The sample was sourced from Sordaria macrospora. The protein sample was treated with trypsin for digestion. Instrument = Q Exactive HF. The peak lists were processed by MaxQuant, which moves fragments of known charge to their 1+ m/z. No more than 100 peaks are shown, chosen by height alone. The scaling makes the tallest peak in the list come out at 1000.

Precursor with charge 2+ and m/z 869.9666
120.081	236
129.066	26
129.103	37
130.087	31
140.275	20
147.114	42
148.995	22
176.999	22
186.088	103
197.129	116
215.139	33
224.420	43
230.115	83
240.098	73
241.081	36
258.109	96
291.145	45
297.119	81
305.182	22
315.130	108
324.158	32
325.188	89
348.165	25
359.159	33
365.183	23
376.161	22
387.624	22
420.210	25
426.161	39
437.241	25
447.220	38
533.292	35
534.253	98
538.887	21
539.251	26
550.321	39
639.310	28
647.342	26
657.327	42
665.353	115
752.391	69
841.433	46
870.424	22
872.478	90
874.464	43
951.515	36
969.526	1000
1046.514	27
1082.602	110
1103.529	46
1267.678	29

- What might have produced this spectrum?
  LTQEGQLPPELLDSAK
Confidence: very strong
Next best: nothing close

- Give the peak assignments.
  147.11: y1; 305.18: y3; 420.21: y4; 533.29: y5; 872.48: y8; 969.53: y9; 1082.60: y10; 1267.68: y12; 215.14: b2; 657.33: b6; 129.10: y1-H2O; 130.09: y1-NH3; 951.52: y9-H2O; 197.13: b2-H2O; 325.19: b3-H2O; 639.31: b6-H2O; 752.39: b7-H2O; 186.09: int GQ; 230.12: int TQ; 240.10: int QE-H2O; 258.11: int QE; 297.12: int QEG-H2O; 315.13: int QEG; 324.16: int PPE; 359.16: int TQE; 437.24: int LPPE; 550.32: int PPELL; 665.35: int PPELLD

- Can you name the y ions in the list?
  y1, y3, y4, y5, y8, y9, y10 and y12.